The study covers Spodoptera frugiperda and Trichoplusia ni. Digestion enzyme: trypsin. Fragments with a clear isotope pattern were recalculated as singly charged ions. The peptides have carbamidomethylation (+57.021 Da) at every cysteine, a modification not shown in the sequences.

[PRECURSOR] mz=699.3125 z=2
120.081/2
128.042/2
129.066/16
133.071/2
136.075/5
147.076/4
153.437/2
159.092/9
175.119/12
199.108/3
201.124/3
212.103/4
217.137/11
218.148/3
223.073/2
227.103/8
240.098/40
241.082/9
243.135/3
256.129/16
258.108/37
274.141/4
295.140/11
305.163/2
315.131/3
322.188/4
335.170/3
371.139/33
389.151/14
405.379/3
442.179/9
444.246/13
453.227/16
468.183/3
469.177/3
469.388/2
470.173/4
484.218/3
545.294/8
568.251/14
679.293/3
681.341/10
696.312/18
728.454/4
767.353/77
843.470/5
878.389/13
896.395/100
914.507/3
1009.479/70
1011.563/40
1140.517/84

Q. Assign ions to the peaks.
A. 175.12 is y(1), 322.19 is y(2), 453.23 is y(3), 568.25 is y(4), 696.31 is y(5), 767.35 is y(6), 896.40 is y(7), 1009.48 is y(8), 1140.52 is y(9), 258.11 is b(2), 389.15 is b(3), 305.16 is y(2)-NH3, 679.29 is y(5)-NH3, 878.39 is y(7)-H2O, 240.10 is b(2)-H2O, 241.08 is b(2)-NH3, 371.14 is b(3)-H2O, 484.22 is b(4)-H2O, 243.14 is LE internal, 315.13 is AQD internal, 120.08 is immonium F

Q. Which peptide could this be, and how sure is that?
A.
- EQMLEAQDMFR, 99%

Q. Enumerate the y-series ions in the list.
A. y1, y2, y3, y4, y5, y6, y7, y8 and y9.

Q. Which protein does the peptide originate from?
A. SFRICE_003842 (SFRICE_003842, A0A2H1W7X9, Spodoptera frugiperda), residues 478 to 488; number of other genes with the same peptide: 2.

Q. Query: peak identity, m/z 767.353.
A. For m/z 767.353, the assignment is y(6): the last 6 residues (AQDMFR), charge 1+.